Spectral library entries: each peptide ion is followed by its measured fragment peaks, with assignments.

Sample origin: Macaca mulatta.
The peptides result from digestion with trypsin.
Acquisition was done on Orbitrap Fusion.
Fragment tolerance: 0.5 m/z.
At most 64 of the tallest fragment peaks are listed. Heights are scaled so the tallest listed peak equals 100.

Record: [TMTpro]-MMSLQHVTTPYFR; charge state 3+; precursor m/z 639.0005
  784.44 , 100 "y6"
  516.82 , 72 "b6++"
  785.39 , 72
  566.34 , 63 "b7++"
  517.30 , 60
  566.84 , 57
  896.55 , 42
  798.44 , 39
  517.79 , 39
  799.89 , 33
  883.49 , 32 "y7"
  567.28 , 32
  884.52 , 29
  621.31 , 28
  798.99 , 28
  596.30 , 27
  621.94 , 26
  767.45 , 26 "b4"
  511.29 , 25
  630.93 , 24
  617.35 , 24
  618.44 , 24
  633.70 , 23
  683.51 , 23 "y5"
  582.46 , 22 "y4"
  786.56 , 22
  583.27 , 22
  702.34 , 22
  895.40 , 21 "b5"
  622.44 , 21
  632.86 , 20
  654.43 , 20 "b3"
  633.39 , 19
  895.72 , 19
  630.48 , 17
  684.36 , 17
  670.89 , 17
  800.99 , 16
  510.82 , 16 "y8++"
  623.20 , 16
  627.28 , 15
  451.34 , 15
  649.91 , 15
  663.67 , 15
  1020.54 , 15 "y8"
  768.47 , 14 "b4 isotope"
  707.54 , 14
  619.10 , 14
  661.19 , 14
  881.56 , 14
  721.67 , 14
  629.41 , 14
  800.42 , 14
  616.91 , 13 "b8++"
  610.57 , 13
  880.98 , 12
  662.59 , 12
  739.62 , 12
  629.71 , 12
  608.41 , 11
  589.01 , 11
  632.41 , 11
  661.59 , 11
  628.26 , 11
Posterior probability: 99%

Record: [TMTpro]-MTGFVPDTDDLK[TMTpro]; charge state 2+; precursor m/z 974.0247
  962.60 , 100
  840.53 , 28 "b5"
  1107.65 , 27 "y7"
  964.19 , 23
  963.60 , 20
  741.41 , 19 "b4"
  1090.73 , 15 "y7-NH3"
  1383.81 , 11 "b10"
  895.52 , 10 "y5"
  1193.65 , 10
  793.49 , 8
  1013.11 , 8
  1081.62 , 7
  564.44 , 7 "y2"
  1013.62 , 7
  1078.71 , 7
  1194.14 , 6
  934.55 , 6
  1792.05 , 6
  942.70 , 6
  1268.62 , 6 "b9"
  679.50 , 6 "y3"
  829.90 , 6
  947.48 , 6
  1052.50 , 6 "b7"
  1177.77 , 5
  942.13 , 5
  894.80 , 5
  1052.91 , 5
  1790.07 , 5
  990.57 , 5
  1382.23 , 5
  1091.17 , 5
  1041.75 , 5
  1041.11 , 5
  1108.66 , 4 "y7 isotope"
  933.34 , 4
  1012.51 , 4
  1511.88 , 4 "y11"
  933.99 , 4
  1380.29 , 4
  954.59 , 4
  951.49 , 4
  1068.68 , 4
  1014.65 , 4
  1379.71 , 4
  1194.64 , 4
  1030.78 , 4
  965.02 , 4
  1007.33 , 4
  1090.17 , 4
  1079.30 , 4
  1053.90 , 4
  1106.67 , 4
  841.49 , 4 "b5 isotope"
  1381.28 , 4
  1082.14 , 4
  1148.67 , 4
  451.31 , 3 "y1"
  1001.31 , 3
  852.03 , 3
  945.90 , 3
  1010.45 , 3
  727.45 , 3
Posterior probability: 99%

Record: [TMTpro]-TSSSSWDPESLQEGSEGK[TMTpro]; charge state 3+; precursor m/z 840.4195
  508.39 , 100 "y2"
  869.93 , 49 "b13++"
  1055.51 , 46 "b7"
  637.42 , 45 "y3"
  732.84 , 44 "y11++"
  940.56 , 35 "b6"
  898.54 , 33 "b14++"
  1043.44 , 32
  733.35 , 31
  997.58 , 27 "b16-H2O++"
  732.38 , 26
  781.43 , 24 "y5"
  1481.87 , 23 "b11"
  800.50 , 22
  941.99 , 22 "b15++"
  880.51 , 22
  805.21 , 21
  998.02 , 20
  451.32 , 19 "y1"
  580.33 , 18 "b3"
  809.36 , 18
  828.92 , 18
  1035.10 , 18 "b17++"
  870.44 , 17
  822.44 , 17
  1281.75 , 17 "b9"
  790.40 , 16 "y12++"
  942.52 , 16
  881.29 , 16
  860.45 , 16
  1181.71 , 16
  801.00 , 16
  741.39 , 15 "b11++"
  989.00 , 15
  934.32 , 14
  799.85 , 14
  509.39 , 14 "y2 isotope"
  1038.59 , 14 "y7"
  1014.46 , 13 "y16++"
  941.53 , 13 "b6 isotope"
  825.84 , 13
  910.54 , 13 "y6"
  990.52 , 13
  1180.68 , 13
  1007.00 , 12
  638.40 , 12 "y3 isotope"
  782.55 , 12 "y5 isotope"
  851.19 , 12
  1482.80 , 12 "b11 isotope"
  854.36 , 12
  1054.52 , 12
  672.30 , 12
  1180.17 , 12
  892.44 , 11 "y6-H2O"
  738.22 , 11
  760.51 , 11
  974.52 , 11
  824.98 , 11
  1609.89 , 11 "b12"
  724.48 , 11 "y4"
  761.49 , 11
  823.38 , 11
  815.51 , 10
  871.49 , 10
Posterior probability: 99%

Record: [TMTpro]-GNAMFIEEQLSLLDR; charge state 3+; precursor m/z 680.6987
  719.34 , 100 "b10++"
  603.36 , 91 "y5"
  810.37 , 76 "b12-H2O++"
  719.85 , 62
  875.94 , 61 "b13++"
  876.46 , 51
  810.86 , 49
  762.83 , 49 "b11++"
  516.34 , 45 "y4"
  403.24 , 34 "y3"
  598.82 , 29 "b8++"
  938.43 , 27 "b6"
  716.39 , 27 "y6"
  753.84 , 25 "b11-H2O++"
  825.37 , 25 "b5"
  534.27 , 24 "b7++"
  662.83 , 24 "b9++"
  763.32 , 23
  720.30 , 20
  604.28 , 18 "y5 isotope"
  728.55 , 18
  469.71 , 18
  671.50 , 16
  973.46 , 15 "y8"
  547.34 , 14 "b3"
  290.14 , 14 "y2"
  809.78 , 13
  671.96 , 12
  633.91 , 12
  939.50 , 12 "b6 isotope"
  844.45 , 12 "y7"
  819.44 , 11 "b12++"
  819.95 , 11
  661.29 , 11 "b4-NH3"
  826.33 , 11 "b5 isotope"
  662.28 , 11
  876.94 , 11
  647.26 , 11
  663.34 , 11
  608.34 , 10 "y10++"
  672.33 , 10
  1067.52 , 9 "b7"
  599.31 , 9
  811.35 , 9
  717.42 , 9 "y6 isotope"
  875.47 , 9
  745.65 , 8
  663.81 , 8
  933.42 , 8 "b14++"
  564.85 , 8
  653.53 , 8
  451.36 , 8
  625.72 , 8
  585.35 , 8 "y5-H2O"
  634.22 , 7
  718.86 , 7
  470.31 , 7
  519.19 , 7 "a3"
  1102.60 , 7 "y9"
  534.78 , 7
  624.70 , 7
  664.31 , 7
  736.26 , 7
  517.35 , 7 "y4 isotope"
Posterior probability: 99%